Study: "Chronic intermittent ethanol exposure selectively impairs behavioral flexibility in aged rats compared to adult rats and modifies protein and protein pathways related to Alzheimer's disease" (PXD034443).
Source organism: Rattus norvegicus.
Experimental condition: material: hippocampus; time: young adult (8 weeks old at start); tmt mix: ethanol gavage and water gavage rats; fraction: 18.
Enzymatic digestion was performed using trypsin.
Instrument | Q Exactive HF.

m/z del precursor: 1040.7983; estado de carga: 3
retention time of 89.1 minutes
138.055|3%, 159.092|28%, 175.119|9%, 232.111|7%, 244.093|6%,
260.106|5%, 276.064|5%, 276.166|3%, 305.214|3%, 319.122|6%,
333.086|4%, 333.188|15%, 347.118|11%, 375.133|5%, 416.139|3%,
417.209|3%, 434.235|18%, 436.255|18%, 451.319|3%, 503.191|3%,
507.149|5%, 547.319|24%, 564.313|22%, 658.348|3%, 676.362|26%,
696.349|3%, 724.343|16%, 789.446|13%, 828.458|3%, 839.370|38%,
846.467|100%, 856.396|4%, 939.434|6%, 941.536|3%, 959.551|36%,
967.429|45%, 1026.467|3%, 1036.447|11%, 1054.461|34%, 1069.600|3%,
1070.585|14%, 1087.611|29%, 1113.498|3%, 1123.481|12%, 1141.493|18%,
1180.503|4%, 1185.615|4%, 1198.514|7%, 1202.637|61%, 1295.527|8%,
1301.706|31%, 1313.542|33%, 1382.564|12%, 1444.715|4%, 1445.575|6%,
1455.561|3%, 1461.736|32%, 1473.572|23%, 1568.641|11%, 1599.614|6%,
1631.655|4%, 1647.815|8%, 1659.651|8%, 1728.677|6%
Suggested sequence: (+304.21)-MQC(+57.02)DQSSGDC(+57.02)WC(+57.02)VDQLGLELTGTR (confidence 0.99)
PTMs: a TMTpro tag on the N-terminus, carbamidomethylation on C3, carbamidomethylation on C10 and carbamidomethylation on C12; Chemical formula: C120[13C]7H203N35[15N]2O46S4; Theoretical neutral mass: 3119.3741 Da; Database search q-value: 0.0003; Protein's organism: Rattus norvegicus; Residues the ladder does not order: none
Annotated peaks: 846.47 is y8, 1202.64 is y11, 967.43 is b5, 839.37 is b4, 959.55 is y9, 1054.46 is b6, 1313.54 is b9, 1461.74 is y13, 1301.71 is y12, 1087.61 is y10, 159.09 is W immonium, 676.36 is y6, 547.32 is y5, 1473.57 is b10, 564.31 is b2, 434.24 is y4, 436.26 is b1, 1141.49 is b7, 724.34 is b3, 333.19 is y3, 1070.59 is y10-NH3, 789.45 is y7, 1123.48 is b7-H2O, 1036.45 is b6-H2O, 347.12 is int C(+57.02)W, 175.12 is y1, 1659.65 is b11, 1295.53 is b9-H2O, 1647.82 is y14, 232.11 is int C(+57.02)V-CO, 1198.51 is b8, 319.12 is int C(+57.02)W-CO, 1445.58 is a10, 939.43 is a5, 244.09 is int DQ, 375.13 is int C(+57.02)VD, 276.06 is int C(+57.02)D, 507.15 is int C(+57.02)WC(+57.02), 260.11 is int C(+57.02)V, 1180.50 is b8-H2O, 333.09 is int GDC(+57.02), 1185.62 is y11-NH3, 1631.66 is a11, 1444.72 is y13-NH3, 503.19 is int C(+57.02)VDQ, 1026.47 is a6, 276.17 is y2, 1455.56 is b10-H2O, 305.21 is whole tag, 417.21 is y4-NH3, 828.46 is y8-H2O, 1113.50 is a7, 658.35 is y6-H2O, 1069.60 is y10-H2O, 696.35 is a3, 941.54 is y9-H2O